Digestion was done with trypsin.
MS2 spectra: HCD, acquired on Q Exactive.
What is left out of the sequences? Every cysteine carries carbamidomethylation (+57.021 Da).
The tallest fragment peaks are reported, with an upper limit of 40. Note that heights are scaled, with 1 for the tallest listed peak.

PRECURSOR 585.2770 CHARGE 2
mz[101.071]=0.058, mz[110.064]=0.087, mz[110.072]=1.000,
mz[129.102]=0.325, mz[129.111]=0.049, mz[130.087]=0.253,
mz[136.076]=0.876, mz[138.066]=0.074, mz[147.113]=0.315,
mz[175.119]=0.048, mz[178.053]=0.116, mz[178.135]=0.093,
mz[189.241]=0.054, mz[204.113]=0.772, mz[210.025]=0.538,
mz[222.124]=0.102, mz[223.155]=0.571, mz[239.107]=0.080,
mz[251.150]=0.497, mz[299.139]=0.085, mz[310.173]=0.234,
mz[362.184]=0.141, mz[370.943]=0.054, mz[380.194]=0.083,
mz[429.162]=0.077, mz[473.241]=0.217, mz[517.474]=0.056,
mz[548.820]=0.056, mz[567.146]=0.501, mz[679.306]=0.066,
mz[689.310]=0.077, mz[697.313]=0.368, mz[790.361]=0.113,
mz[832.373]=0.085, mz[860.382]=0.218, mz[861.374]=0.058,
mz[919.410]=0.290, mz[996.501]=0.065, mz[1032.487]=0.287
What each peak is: y1 +K at 147.113, y2 +Y at 310.173, y3 +Y at 473.241, y5 +TD at 689.310, y6 +T at 790.361, y7 +E at 919.410, y8 +L at 1032.487, b2 +HL at 251.150, b3 +E at 380.194, b6 +TTD at 697.313, b7 +Y at 860.382, y1-H2O at 129.102, y1-NH3 at 130.087, b3-H2O at 362.184, b6-H2O at 679.306, a2 at 223.155, imm(H) at 110.072, imm(Y) at 136.076
Call: HLETTDYYK
ID confidence: 99%
PTMs: none
Precursor error: -0.5 ppm
Explained intensity: 66%
Observed mass: 1168.539 Da